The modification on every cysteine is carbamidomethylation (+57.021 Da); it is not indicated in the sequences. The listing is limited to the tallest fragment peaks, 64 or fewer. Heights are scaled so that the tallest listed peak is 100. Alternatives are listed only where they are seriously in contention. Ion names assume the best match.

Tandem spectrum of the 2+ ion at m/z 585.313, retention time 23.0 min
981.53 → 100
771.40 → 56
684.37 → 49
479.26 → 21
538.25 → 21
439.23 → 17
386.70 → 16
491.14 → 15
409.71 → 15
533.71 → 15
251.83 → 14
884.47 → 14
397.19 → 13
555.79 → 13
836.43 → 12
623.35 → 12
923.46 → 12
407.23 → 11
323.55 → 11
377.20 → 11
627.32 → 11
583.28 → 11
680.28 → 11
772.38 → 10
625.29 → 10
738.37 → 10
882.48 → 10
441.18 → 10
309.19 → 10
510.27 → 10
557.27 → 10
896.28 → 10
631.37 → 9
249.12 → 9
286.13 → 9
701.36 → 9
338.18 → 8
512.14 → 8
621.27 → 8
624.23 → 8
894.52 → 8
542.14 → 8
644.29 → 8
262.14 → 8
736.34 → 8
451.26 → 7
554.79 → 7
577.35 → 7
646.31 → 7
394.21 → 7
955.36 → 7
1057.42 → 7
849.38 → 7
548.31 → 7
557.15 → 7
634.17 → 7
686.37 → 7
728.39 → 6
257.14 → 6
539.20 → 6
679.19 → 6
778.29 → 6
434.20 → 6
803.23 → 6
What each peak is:
y2 +DK 262.14
y6 684.37
y7 +S 771.40
y8 +L 884.47
y9 +P 981.53
y7-H2O++ 377.20
internal LSH 338.18
internal SHLT 439.23
internal LSHL 451.26
Peptide call: TSPLSHLTADK
Chance of being right: 98%
Calculated mass: 1168.6088 Da
Cleavages seen: 5 of 10
Stretches of unproven order: T1-S2, H6-A9, D10-K11

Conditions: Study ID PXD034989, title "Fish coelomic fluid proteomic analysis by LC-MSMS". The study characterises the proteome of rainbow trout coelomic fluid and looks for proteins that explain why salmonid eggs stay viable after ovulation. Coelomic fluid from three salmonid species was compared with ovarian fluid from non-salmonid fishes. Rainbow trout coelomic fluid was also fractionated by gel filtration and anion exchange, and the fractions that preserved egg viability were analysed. Digestion protease: trypsin. The data come from timsTOF Pro.